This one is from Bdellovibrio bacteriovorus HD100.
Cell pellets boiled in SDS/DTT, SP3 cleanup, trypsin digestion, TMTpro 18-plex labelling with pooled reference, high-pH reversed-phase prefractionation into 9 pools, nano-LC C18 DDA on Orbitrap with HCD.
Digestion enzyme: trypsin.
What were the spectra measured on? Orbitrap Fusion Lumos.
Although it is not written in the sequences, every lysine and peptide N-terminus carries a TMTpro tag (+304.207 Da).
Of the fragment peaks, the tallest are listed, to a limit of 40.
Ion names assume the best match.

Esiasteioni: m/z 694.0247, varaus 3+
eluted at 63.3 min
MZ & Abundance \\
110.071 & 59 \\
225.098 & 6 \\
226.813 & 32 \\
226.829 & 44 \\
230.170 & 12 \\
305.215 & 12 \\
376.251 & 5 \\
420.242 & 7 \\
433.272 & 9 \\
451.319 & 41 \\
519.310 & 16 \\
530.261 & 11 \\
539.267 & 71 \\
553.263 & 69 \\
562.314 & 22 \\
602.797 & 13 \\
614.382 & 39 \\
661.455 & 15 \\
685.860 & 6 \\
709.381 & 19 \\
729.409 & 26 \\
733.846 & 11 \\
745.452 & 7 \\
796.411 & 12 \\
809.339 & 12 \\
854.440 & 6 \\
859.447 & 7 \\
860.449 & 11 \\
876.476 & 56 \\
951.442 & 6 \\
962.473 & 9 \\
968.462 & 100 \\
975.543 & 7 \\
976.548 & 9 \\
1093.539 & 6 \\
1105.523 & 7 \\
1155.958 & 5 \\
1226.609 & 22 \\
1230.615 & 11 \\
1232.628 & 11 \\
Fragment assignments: y1 +K at 451.319; y2 +Y at 614.382; y3 +D at 729.409; y4 +F at 876.476; y5 +V at 975.543; b1 +Q at 433.272; b2 +E at 562.314; b3 +F at 709.381; b4 +S at 796.411; b6 +GD at 968.462; b7 +H at 1105.523; b7 2+ at 553.263; b8 2+ +V at 602.797; b10 2+ +FD at 733.846; y4-NH3 at 859.447; b6-NH3 at 951.442; H immonium at 110.071; intact tag at 305.215
Suggested sequence: QEFSGDHVFDYK (confidence 0.99)
Molecular formula: C83[13C]14H140N18[15N]4O28 | Calculated mass: 2079.0559 Da | Precursor mass error: -1.7 ppm | Share of listed intensity explained: 61% | Bonds covered: 10 of 11 | Observed mass: 2079.052 Da | Residues whose order the peaks leave open: G5-D6